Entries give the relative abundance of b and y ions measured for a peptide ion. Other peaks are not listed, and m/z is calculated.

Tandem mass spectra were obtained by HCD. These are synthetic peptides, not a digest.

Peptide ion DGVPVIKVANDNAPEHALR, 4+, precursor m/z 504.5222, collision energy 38
173.0557 16 <b2>
175.1190 26 <y1>
248.6532 12 <y4++>
272.1241 7 <b3>
288.2030 9 <y2>
359.2401 24 <y3>
361.7008 30 <y6++>
397.2194 6 <y7++>
454.2408 3 <y8++>
468.2453 2 <b5>
478.9198 2 <y13+++>
496.2990 36 <y4>
568.7758 4 <y10++>
604.2944 9 <y11++>
625.3416 20 <y5>
653.8286 2 <y12++>
717.8760 9 <y13++>
722.3944 100 <y6>
793.4315 17 <y7>
907.4744 14 <y8>
1022.5014 7 <y9>
1136.5443 6 <y10>
1207.5814 9 <y11>
1306.6498 5 <y12>

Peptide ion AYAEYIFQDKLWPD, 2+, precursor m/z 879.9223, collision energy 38
231.0975 100 <y2>
235.1077 37 <b2>
306.1448 20 <b3>
417.1768 6 <y3>
435.1874 15 <b4>
598.2507 8 <b5>
711.3348 4 <b6>
773.3828 2 <y6>
1229.5837 2 <b10>
1324.6572 3 <y10>
1342.6677 5 <b11>

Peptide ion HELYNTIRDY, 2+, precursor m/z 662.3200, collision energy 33
182.0812 1 <y1>
267.1088 68 <b2>
297.1081 1 <y2>
380.1928 13 <b3>
453.2092 5 <y3>
514.2696 4 <b8++>
543.2562 5 <b4>
566.2933 4 <y4>
571.7831 7 <b9++>
657.2991 2 <b5>
667.3409 7 <y5>
758.3468 3 <b6>
781.3839 23 <y6>
871.4308 1 <b7>
944.4472 46 <y7>
1057.5312 100 <y8>
1186.5739 62 <y9>

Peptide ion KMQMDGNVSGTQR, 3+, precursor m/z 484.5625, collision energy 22
175.1190 1 <y1>
231.1270 1 <y4++>
260.1427 2 <b2>
274.6430 12 <y5++>
303.1775 3 <y2>
324.1772 5 <y6++>
388.2013 5 <b3>
403.1702 7 <b7++>
404.2252 5 <y3>
452.7044 11 <b8++>
461.2467 54 <y4>
496.2204 8 <b9++>
519.2418 3 <b4>
532.7431 1 <y10++>
548.2787 100 <y5>
634.2687 4 <b5>
647.3471 6 <y6>
691.2902 5 <b6>
805.3331 64 <b7>
904.4016 13 <b8>

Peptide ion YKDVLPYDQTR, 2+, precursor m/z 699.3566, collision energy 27
175.1190 1 <y1>
276.1666 1 <y2>
292.1656 17 <b2>
390.1878 1 <y6++>
404.2252 6 <y3>
407.1925 12 <b3>
446.7298 1 <y7++>
506.2609 11 <b4>
519.2521 1 <y4>
617.8250 10 <y10++>
619.3450 31 <b5>
682.3155 3 <y5>
716.3978 1 <b6>
779.3682 100 <y6>
879.4611 1 <b7>
892.4523 30 <y7>
991.5208 11 <y8>
994.4880 2 <b8>
1106.5476 35 <y9>
1122.5466 1 <b9>
1223.5942 1 <b10>